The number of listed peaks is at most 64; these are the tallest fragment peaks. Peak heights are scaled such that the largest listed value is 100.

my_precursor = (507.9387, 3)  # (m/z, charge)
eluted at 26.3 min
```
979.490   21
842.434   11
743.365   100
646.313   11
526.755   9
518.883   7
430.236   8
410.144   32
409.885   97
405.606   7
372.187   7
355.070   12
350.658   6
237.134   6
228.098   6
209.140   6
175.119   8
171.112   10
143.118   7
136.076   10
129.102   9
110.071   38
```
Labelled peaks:
* 175.119 = y1 +R
* 646.313 = y6
* 743.365 = y7 +P
* 372.187 = y7²⁺
* 842.434 = y8 +V
* 979.490 = y9 +H
* 171.112 = b2 +LG
* 143.118 = a2
* 209.140 = HV-CO internal
* 237.134 = HV internal
* 110.071 = imm(H)
Proposed peptide: LGSTALHVPSEASPR [99%]
Modified residues: none | Formula: C65H108N20O22 | Error: -0.3 ppm | Matched intensity: 53% | Bond coverage: 6 of 14 | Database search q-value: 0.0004 | Protein: NSFL1 cofactor p47 (nsfl1c.L, Q7ZYT4) | Location: 260-274 | Organism: Xenopus laevis | Neutral mass: 1520.794 Da

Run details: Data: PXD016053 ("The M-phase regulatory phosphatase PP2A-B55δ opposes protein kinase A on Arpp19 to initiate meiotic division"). Material from Xenopus laevis was analysed. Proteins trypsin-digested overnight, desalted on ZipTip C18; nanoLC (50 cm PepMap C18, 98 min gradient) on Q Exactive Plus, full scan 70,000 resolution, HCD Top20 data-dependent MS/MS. Enzymatic digestion was performed using trypsin. Acquired on Q Exactive Plus.